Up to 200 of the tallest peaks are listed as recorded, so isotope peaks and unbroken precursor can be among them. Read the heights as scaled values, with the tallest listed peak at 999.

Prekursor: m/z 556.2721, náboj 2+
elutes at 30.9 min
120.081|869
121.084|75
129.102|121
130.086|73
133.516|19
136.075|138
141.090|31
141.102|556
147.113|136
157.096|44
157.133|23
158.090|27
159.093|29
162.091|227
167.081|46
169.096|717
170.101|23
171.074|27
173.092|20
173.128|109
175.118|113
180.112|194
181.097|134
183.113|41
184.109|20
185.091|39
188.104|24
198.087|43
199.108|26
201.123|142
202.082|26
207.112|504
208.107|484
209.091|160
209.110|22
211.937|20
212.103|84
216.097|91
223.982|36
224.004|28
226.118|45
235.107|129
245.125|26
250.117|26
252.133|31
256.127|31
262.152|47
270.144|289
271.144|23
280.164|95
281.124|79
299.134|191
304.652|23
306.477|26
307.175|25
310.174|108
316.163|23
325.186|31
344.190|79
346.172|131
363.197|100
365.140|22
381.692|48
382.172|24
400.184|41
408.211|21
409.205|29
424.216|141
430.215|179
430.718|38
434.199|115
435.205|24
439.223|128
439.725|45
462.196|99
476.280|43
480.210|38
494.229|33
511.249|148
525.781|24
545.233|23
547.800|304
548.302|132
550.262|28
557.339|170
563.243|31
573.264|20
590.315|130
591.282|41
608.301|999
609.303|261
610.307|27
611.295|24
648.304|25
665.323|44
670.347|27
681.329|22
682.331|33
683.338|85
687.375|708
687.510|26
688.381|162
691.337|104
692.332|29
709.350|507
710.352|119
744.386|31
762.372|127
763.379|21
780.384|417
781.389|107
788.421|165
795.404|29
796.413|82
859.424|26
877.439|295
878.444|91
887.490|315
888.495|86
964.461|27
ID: FSPATPSNYK
Posterior probability: 0.99
Mods: none
Elemental formula: C51H74N12O16
Theoretical neutral mass: 1110.5346 Da
Bond coverage: 9 of 9
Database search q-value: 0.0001
Taxon: Mus musculus
Neutral mass: 1110.530 Da
Residues the ladder does not order: none
Fragment matches:
m/z 147.113: y1
m/z 310.174: y2
m/z 424.216: y3
m/z 511.249: y4
m/z 608.301: y5
m/z 304.652: y5++
m/z 709.350: y6
m/z 780.384: y7
m/z 877.439: y8
m/z 439.223: y8++
m/z 964.461: y9
m/z 235.107: b2
m/z 129.102: y1-H2O
m/z 130.086: y1-NH3
m/z 494.229: y4-NH3
m/z 591.282: y5-NH3
m/z 691.337: y6-H2O
m/z 692.332: y6-NH3
m/z 346.172: y6-H2O++
m/z 762.372: y7-H2O
m/z 381.692: y7-H2O++
m/z 859.424: y8-H2O
m/z 430.215: y8-H2O++
m/z 207.112: a2
m/z 141.102: internal-PA-CO
m/z 157.096: internal-SP-CO
m/z 167.081: internal-SP-H2O
m/z 169.096: internal-PA
m/z 173.092: internal-AT
m/z 181.097: internal-TP-H2O
m/z 185.091: internal-SP
m/z 199.108: internal-TP
m/z 202.082: internal-SN
m/z 252.133: internal-PAT-H2O
m/z 256.127: internal-SPA
m/z 270.144: internal-PAT
m/z 281.124: internal-PSN-H2O
m/z 299.134: internal-PSN
m/z 400.184: internal-TPSN
m/z 462.196: internal-PSNY
m/z 120.081: imm(F)
m/z 136.075: imm(Y)
m/z 121.084: imm(F) iso1
m/z 170.101: internal-PA iso1
m/z 430.718: y8-H2O++ iso1
m/z 439.725: y8++ iso1
m/z 609.303: y5 iso1
m/z 610.307: y5 iso2
m/z 710.352: y6 iso1
m/z 763.379: y7-H2O iso1
m/z 781.389: y7 iso1
m/z 878.444: y8 iso1
Another precursor seems to contribute: QPVTPNLTSR, 2+, precursor 556.80. Ions: y1 175.118, b2 226.118, y2 262.152, b3 325.186, y3 363.197, y4 476.280, y6 687.375, y7 788.421, y8 887.490

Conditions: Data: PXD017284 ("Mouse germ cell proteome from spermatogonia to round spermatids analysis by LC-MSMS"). Taxon: Mus musculus. Conditions of this sample: material: male germ cells; fraction: fraction 3. Cleaved with trypsin. Data were collected with HCD fragmentation on Q Exactive HF.